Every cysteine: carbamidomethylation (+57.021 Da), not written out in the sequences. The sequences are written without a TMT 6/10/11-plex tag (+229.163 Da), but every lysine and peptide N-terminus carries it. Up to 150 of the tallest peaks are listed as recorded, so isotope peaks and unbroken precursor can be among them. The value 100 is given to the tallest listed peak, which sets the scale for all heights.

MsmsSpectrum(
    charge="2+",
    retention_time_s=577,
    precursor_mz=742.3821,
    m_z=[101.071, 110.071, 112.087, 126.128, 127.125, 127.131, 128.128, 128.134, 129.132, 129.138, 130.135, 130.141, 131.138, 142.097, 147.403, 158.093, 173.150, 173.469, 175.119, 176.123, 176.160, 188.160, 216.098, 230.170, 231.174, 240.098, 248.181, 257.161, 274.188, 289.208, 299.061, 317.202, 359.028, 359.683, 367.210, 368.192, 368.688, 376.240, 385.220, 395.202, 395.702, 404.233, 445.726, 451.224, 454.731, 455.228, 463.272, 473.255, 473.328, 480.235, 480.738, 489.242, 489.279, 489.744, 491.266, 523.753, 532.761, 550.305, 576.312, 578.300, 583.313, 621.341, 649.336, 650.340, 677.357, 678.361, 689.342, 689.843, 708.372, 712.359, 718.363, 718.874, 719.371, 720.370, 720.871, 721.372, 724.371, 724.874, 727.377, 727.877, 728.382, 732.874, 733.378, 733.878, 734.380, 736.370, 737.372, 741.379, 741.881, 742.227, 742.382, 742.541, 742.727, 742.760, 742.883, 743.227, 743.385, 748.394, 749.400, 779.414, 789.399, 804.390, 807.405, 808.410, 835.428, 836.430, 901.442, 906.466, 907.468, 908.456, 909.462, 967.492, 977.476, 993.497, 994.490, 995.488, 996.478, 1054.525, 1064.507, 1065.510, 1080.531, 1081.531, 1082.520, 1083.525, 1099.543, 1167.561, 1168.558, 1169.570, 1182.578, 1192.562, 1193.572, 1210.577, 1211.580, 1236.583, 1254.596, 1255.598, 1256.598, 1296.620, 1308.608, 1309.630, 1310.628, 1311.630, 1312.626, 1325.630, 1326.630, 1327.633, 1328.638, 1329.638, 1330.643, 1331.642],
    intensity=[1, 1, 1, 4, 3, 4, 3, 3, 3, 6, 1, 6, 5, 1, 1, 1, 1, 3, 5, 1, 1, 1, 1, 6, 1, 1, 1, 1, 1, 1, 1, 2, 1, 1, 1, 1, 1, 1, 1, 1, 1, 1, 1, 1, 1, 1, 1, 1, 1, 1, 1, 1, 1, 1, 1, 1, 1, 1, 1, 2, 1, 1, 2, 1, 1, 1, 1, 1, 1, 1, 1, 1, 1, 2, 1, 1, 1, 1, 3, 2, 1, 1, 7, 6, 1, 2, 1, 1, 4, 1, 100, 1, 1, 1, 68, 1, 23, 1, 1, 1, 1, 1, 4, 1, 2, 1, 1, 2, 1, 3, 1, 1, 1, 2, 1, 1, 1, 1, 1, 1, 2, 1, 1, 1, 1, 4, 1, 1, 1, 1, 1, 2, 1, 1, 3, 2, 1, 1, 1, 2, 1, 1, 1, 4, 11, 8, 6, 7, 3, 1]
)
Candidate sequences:
#1 SSSSASATSSQVR	firm
Molecular formula: C55[13C]4H103N18[15N]O25
Mass error: +1.3 ppm
Cleavages seen: 12 of 12
Protein: ubiquitinyl hydrolase 1 (CTHT_0063590, G0SEF8)
Protein's organism: Chaetomium thermophilum
Measured neutral mass: 1482.750 Da
Residues the ladder does not order: none
Peaks accounted for: prec 2+ (742.382), prec-H2O 2+ (733.378), tag reporter (130.141), tag reporter (129.138), cleaved tag (230.170), prec-H2O 2+ M+1 (733.878), y_1 (175.119), tag reporter (131.138), tag reporter (127.131), tag reporter (126.128), y_12 (1167.561), b_7 (807.405), tag reporter (128.134), tag reporter (127.125), tag reporter (128.128), b_8 (908.456), tag reporter (129.132), b_5 (649.336), b_1 (317.202), b_6 (736.370), y_11 (1080.531), b_11 (1210.577), y_8 (835.428), y_9 (906.466), b_4 (578.300), y_10 (993.497), prec-H2O 2+ M+2 (734.380), b_9 (995.488), b_10 (1082.520), b_2 (404.233), y_2-NH3 (257.161), y_12 M+1 (1168.558), a_1 (289.208), b_3 (491.266), b_11 M+1 (1211.580), b_6-H2O (718.363), b_10-H2O (1064.507), y_11 M+1 (1081.531), b_7 M+1 (808.410), y_7 (748.394), y_1-NH3 (158.093), a_2 (376.240), int(SQ) (216.098), y_6 (677.357), b_8 M+1 (909.462), b_6 M+1 (737.372), b_11-H2O (1192.562), y_9 M+1 (907.468), b_7-H2O (789.399), y_5 (576.312), a_4 (550.305), y_8 M+1 (836.430), y_2 (274.188), y_7 M+1 (749.400), a_7 (779.414), b_5 M+1 (650.340), a_11 (1182.578), a_3 (463.272), a_5 (621.341), a_10 (1054.525), b_9-H2O (977.476), a_6 (708.372), cleaved tag M+1 (231.174), y_4 (489.279), b_10-H2O M+1 (1065.510), tag reporter (130.135), b_6-H2O M+1 (719.371), b_11-H2O M+1 (1193.572), y_12 M+2 (1169.570), R-NH3 immonium (112.087), b_10 M+1 (1083.525), a_9 (967.492), Q immonium (101.071), y_3-NH3 (385.220), b_3-H2O (473.255), y_1 M+1 (176.123), y_6 M+1 (678.361)

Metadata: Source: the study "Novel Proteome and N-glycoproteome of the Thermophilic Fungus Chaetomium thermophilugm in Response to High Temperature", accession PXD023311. The sample under study is from Thermochaetoides thermophila. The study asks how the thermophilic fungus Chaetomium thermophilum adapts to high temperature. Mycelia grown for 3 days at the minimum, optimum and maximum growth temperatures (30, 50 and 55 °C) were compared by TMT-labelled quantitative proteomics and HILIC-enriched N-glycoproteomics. The sample: strain: CGMCC 3.17990; material: mycelium; medium: CCM medium; time: 3 days growth; temperature: 30, 50 and 55 °C mixed in one TMT set; fraction: 2. Proteolytic enzyme: trypsin. The spectra come from Q Exactive Plus, and fragmentation was by HCD.